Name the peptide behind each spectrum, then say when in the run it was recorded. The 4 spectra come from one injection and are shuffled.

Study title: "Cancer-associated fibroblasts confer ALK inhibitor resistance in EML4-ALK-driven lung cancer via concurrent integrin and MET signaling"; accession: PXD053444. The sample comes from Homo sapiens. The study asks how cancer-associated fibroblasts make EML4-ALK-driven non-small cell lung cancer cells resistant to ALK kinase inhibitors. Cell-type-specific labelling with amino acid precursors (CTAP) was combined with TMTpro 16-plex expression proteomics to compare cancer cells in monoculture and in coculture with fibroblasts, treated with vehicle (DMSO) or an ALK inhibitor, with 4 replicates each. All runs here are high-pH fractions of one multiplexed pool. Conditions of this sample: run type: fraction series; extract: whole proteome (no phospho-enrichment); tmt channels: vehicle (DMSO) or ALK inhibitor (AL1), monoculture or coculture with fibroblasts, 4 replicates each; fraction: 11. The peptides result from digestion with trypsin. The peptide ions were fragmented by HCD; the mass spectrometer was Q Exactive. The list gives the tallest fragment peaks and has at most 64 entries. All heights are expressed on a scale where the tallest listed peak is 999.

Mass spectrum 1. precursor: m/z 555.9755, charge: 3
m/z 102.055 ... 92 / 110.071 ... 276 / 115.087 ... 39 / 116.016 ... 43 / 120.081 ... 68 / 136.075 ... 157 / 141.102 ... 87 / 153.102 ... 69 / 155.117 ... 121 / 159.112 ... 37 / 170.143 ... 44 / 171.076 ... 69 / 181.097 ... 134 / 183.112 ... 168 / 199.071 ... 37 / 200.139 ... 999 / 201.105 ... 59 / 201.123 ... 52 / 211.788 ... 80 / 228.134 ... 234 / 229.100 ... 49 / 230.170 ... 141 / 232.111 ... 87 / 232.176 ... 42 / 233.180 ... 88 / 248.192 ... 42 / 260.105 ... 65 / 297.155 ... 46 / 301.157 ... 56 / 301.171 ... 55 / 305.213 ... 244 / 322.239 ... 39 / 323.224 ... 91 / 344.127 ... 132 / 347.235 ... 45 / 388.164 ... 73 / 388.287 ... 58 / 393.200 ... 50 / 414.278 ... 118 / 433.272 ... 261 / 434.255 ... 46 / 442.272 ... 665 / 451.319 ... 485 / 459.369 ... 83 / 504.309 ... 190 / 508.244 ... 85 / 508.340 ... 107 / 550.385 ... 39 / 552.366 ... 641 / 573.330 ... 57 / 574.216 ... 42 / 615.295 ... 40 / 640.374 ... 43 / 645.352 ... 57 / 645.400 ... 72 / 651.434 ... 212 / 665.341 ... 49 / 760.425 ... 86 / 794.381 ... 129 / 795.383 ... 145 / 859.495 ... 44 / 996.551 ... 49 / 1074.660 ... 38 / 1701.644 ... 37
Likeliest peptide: [TMTpro]-HPMDTEVTK[TMTpro] [99%]
Peak labels:
m/z 102.055 ... 92 imm E / 110.071 ... 276 imm H / 115.087 ... 39 none / 116.016 ... 43 none / 120.081 ... 68 none / 136.075 ... 157 none / 141.102 ... 87 none / 153.102 ... 69 none / 155.117 ... 121 none / 159.112 ... 37 none / 170.143 ... 44 none / 171.076 ... 69 none / 181.097 ... 134 none / 183.112 ... 168 none / 199.071 ... 37 none / 200.139 ... 999 none / 201.105 ... 59 none / 201.123 ... 52 none / 211.788 ... 80 none / 228.134 ... 234 none / 229.100 ... 49 none / 230.170 ... 141 none / 232.111 ... 87 none / 232.176 ... 42 none / 233.180 ... 88 none / 248.192 ... 42 none / 260.105 ... 65 none / 297.155 ... 46 none / 301.157 ... 56 none / 301.171 ... 55 none / 305.213 ... 244 cleaved tag / 322.239 ... 39 none / 323.224 ... 91 none / 344.127 ... 132 internal PMD / 347.235 ... 45 none / 388.164 ... 73 none / 388.287 ... 58 none / 393.200 ... 50 b4²⁺ / 414.278 ... 118 a1 / 433.272 ... 261 none / 434.255 ... 46 none / 442.272 ... 665 b1 / 451.319 ... 485 y1 / 459.369 ... 83 none / 504.309 ... 190 none / 508.244 ... 85 b6²⁺ / 508.340 ... 107 none / 550.385 ... 39 none / 552.366 ... 641 y2 / 573.330 ... 57 none / 574.216 ... 42 internal PMDTE / 615.295 ... 40 none / 640.374 ... 43 none / 645.352 ... 57 none / 645.400 ... 72 none / 651.434 ... 212 y3 / 665.341 ... 49 none / 760.425 ... 86 none / 794.381 ... 129 none / 795.383 ... 145 none / 859.495 ... 44 none / 996.551 ... 49 y6 / 1074.660 ... 38 none / 1701.644 ... 37 none
Recorded at 34.9 min

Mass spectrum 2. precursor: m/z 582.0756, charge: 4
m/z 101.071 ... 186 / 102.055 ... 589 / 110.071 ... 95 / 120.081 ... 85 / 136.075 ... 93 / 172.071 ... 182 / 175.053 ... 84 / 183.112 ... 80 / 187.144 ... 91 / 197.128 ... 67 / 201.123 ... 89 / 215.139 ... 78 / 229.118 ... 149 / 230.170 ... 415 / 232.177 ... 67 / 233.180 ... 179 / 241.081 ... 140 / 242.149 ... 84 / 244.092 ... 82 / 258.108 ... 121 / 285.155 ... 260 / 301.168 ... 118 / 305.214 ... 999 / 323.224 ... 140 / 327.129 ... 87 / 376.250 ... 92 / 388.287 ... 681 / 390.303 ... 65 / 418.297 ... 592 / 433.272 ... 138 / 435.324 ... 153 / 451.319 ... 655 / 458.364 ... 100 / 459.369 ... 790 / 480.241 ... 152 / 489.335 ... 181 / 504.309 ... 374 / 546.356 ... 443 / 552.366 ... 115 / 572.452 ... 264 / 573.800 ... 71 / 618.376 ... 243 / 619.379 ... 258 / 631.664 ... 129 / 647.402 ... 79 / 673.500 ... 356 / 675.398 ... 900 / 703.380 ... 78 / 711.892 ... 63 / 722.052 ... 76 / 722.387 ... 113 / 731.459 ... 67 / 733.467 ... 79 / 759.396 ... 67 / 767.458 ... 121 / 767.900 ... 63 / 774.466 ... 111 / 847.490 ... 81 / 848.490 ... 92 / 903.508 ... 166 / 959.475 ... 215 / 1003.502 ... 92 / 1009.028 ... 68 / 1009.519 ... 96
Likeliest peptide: [TMTpro]-LQEVEC[Carbamidomethyl]EEQRLRK[TMTpro] [99%]
Peak labels:
m/z 101.071 ... 186 imm Q / 102.055 ... 589 imm E / 110.071 ... 95 none / 120.081 ... 85 none / 136.075 ... 93 none / 172.071 ... 182 none / 175.053 ... 84 none / 183.112 ... 80 none / 187.144 ... 91 none / 197.128 ... 67 none / 201.123 ... 89 none / 215.139 ... 78 none / 229.118 ... 149 none / 230.170 ... 415 none / 232.177 ... 67 none / 233.180 ... 179 none / 241.081 ... 140 none / 242.149 ... 84 none / 244.092 ... 82 none / 258.108 ... 121 none / 285.155 ... 260 none / 301.168 ... 118 none / 305.214 ... 999 cleaved tag / 323.224 ... 140 none / 327.129 ... 87 none / 376.250 ... 92 none / 388.287 ... 681 none / 390.303 ... 65 a1 / 418.297 ... 592 b1 / 433.272 ... 138 none / 435.324 ... 153 none / 451.319 ... 655 y1 / 458.364 ... 100 none / 459.369 ... 790 none / 480.241 ... 152 none / 489.335 ... 181 none / 504.309 ... 374 none / 546.356 ... 443 b2 / 552.366 ... 115 none / 572.452 ... 264 none / 573.800 ... 71 none / 618.376 ... 243 none / 619.379 ... 258 none / 631.664 ... 129 none / 647.402 ... 79 a3 / 673.500 ... 356 none / 675.398 ... 900 b3 / 703.380 ... 78 y8-NH3²⁺ / 711.892 ... 63 y8²⁺ / 722.052 ... 76 none / 722.387 ... 113 none / 731.459 ... 67 none / 733.467 ... 79 none / 759.396 ... 67 none / 767.458 ... 121 none / 767.900 ... 63 y9-NH3²⁺ / 774.466 ... 111 b4 / 847.490 ... 81 none / 848.490 ... 92 none / 903.508 ... 166 b5 / 959.475 ... 215 none / 1003.502 ... 92 none / 1009.028 ... 68 none / 1009.519 ... 96 none
Recorded at 47.0 min

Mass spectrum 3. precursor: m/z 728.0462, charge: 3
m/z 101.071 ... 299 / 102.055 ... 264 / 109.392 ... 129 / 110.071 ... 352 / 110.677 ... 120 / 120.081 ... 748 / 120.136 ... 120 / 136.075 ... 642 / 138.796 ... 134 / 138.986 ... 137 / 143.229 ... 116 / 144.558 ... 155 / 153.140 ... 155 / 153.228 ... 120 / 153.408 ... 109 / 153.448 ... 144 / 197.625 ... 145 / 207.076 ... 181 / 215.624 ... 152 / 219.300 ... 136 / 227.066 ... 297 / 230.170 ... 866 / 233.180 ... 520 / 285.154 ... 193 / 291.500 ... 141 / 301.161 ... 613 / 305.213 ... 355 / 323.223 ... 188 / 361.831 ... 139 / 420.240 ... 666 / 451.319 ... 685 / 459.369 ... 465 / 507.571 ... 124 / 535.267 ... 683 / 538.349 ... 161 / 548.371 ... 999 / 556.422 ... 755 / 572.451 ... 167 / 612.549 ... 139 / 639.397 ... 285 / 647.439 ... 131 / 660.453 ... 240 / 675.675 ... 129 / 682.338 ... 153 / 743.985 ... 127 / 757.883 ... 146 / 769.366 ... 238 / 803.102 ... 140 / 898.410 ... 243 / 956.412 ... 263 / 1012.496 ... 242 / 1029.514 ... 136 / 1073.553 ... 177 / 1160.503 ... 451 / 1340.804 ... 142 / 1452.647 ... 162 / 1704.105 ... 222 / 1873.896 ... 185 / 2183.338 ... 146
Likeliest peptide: [TMTpro]-DDFSEFDNLRTSK[TMTpro] [99%]
Peak labels:
m/z 101.071 ... 299 none / 102.055 ... 264 imm E / 109.392 ... 129 none / 110.071 ... 352 none / 110.677 ... 120 none / 120.081 ... 748 imm F / 120.136 ... 120 none / 136.075 ... 642 none / 138.796 ... 134 none / 138.986 ... 137 none / 143.229 ... 116 none / 144.558 ... 155 none / 153.140 ... 155 none / 153.228 ... 120 none / 153.408 ... 109 none / 153.448 ... 144 none / 197.625 ... 145 none / 207.076 ... 181 none / 215.624 ... 152 none / 219.300 ... 136 none / 227.066 ... 297 none / 230.170 ... 866 none / 233.180 ... 520 none / 285.154 ... 193 none / 291.500 ... 141 none / 301.161 ... 613 none / 305.213 ... 355 cleaved tag / 323.223 ... 188 none / 361.831 ... 139 none / 420.240 ... 666 b1 / 451.319 ... 685 y1 / 459.369 ... 465 none / 507.571 ... 124 none / 535.267 ... 683 b2 / 538.349 ... 161 y2 / 548.371 ... 999 none / 556.422 ... 755 none / 572.451 ... 167 none / 612.549 ... 139 none / 639.397 ... 285 y3 / 647.439 ... 131 none / 660.453 ... 240 none / 675.675 ... 129 none / 682.338 ... 153 b3 / 743.985 ... 127 none / 757.883 ... 146 none / 769.366 ... 238 b4 / 803.102 ... 140 none / 898.410 ... 243 b5 / 956.412 ... 263 none / 1012.496 ... 242 none / 1029.514 ... 136 none / 1073.553 ... 177 none / 1160.503 ... 451 b7 / 1340.804 ... 142 none / 1452.647 ... 162 none / 1704.105 ... 222 none / 1873.896 ... 185 none / 2183.338 ... 146 none
Recorded at 55.0 min

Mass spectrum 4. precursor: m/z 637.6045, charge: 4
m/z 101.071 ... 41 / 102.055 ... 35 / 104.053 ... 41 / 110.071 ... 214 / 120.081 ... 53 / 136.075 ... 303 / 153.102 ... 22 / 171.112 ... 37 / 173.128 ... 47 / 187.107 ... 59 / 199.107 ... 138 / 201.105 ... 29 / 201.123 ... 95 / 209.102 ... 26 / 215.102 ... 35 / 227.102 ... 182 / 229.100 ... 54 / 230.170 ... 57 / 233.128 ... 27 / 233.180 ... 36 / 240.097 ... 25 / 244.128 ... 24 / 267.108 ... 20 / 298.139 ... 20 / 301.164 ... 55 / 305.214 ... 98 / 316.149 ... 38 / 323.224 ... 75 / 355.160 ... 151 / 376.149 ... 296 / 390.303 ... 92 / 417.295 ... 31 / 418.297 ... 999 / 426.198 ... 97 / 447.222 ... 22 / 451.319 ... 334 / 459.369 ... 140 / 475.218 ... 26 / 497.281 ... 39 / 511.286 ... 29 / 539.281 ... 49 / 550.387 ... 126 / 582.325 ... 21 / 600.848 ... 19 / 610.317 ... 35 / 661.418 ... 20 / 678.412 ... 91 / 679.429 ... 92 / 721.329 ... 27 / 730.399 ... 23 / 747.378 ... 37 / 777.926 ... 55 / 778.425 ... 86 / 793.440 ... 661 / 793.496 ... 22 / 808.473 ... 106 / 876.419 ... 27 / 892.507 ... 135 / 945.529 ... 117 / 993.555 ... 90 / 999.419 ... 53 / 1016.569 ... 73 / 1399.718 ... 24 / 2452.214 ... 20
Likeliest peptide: [TMTpro]-LPYDVTPEQALAHEEVK[TMTpro] [99%]
Peak labels:
m/z 101.071 ... 41 imm Q / 102.055 ... 35 imm E / 104.053 ... 41 none / 110.071 ... 214 imm H / 120.081 ... 53 none / 136.075 ... 303 imm Y / 153.102 ... 22 none / 171.112 ... 37 internal TP-CO / 173.128 ... 47 internal VT-CO / 187.107 ... 59 internal DV-CO / 199.107 ... 138 internal TP / 201.105 ... 29 none / 201.123 ... 95 internal VT / 209.102 ... 26 internal AH / 215.102 ... 35 internal DV / 227.102 ... 182 internal PE / 229.100 ... 54 none / 230.170 ... 57 none / 233.128 ... 27 none / 233.180 ... 36 none / 240.097 ... 25 none / 244.128 ... 24 none / 267.108 ... 20 internal HE / 298.139 ... 20 internal DVT-H2O / 301.164 ... 55 none / 305.214 ... 98 cleaved tag / 316.149 ... 38 internal DVT / 323.224 ... 75 none / 355.160 ... 151 internal PEQ / 376.149 ... 296 internal PYD / 390.303 ... 92 a1 / 417.295 ... 31 none / 418.297 ... 999 b1 / 426.198 ... 97 internal PEQA / 447.222 ... 22 none / 451.319 ... 334 y1 / 459.369 ... 140 none / 475.218 ... 26 internal PYDV / 497.281 ... 39 none / 511.286 ... 29 none / 539.281 ... 49 internal PEQAL / 550.387 ... 126 y2 / 582.325 ... 21 none / 600.848 ... 19 y8²⁺ / 610.317 ... 35 internal PEQALA / 661.418 ... 20 y3-H2O / 678.412 ... 91 b3 / 679.429 ... 92 y3 / 721.329 ... 27 none / 730.399 ... 23 none / 747.378 ... 37 none / 777.926 ... 55 y11²⁺ / 778.425 ... 86 y11²⁺ 13C / 793.440 ... 661 b4 / 793.496 ... 22 none / 808.473 ... 106 y4 / 876.419 ... 27 none / 892.507 ... 135 b5 / 945.529 ... 117 y5 / 993.555 ... 90 b6 / 999.419 ... 53 none / 1016.569 ... 73 y6 / 1399.718 ... 24 none / 2452.214 ... 20 none
Recorded at 59.7 min